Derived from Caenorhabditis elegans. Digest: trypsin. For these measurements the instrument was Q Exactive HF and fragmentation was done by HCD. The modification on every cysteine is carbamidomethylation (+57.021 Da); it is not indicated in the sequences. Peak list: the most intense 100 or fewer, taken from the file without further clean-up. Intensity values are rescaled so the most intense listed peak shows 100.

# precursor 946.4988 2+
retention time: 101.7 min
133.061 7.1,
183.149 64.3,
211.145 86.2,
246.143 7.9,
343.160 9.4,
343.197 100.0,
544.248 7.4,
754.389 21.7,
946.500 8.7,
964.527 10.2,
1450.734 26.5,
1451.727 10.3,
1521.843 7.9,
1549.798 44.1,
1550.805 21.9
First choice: VSYGHPLPITQEQVPLN
Posterior probability: 90%
Modified residues: none
Mass error: -0.5 ppm
Matched intensity: 96%
Bond coverage: 7 of 16
Source protein: Propionyl-CoA carboxylase alpha chain, mitochondrial (pcca-1, Q19842)
Location: 362-378
Organism: Caenorhabditis elegans
Neutral mass: 1890.983 Da
Peak annotations: 343.197 (y3) | 211.145 (internal PL) | 183.149 (internal PL-CO) | 1549.798 (b14) | 1450.734 (b13) | 1550.805 (b14 isotope) | 754.389 (b7) | 1451.727 (b13 isotope) | 964.527 (b9) | 946.500 (parent++) | 246.143 (y2) | 544.248 (b5) | 133.061 (y1)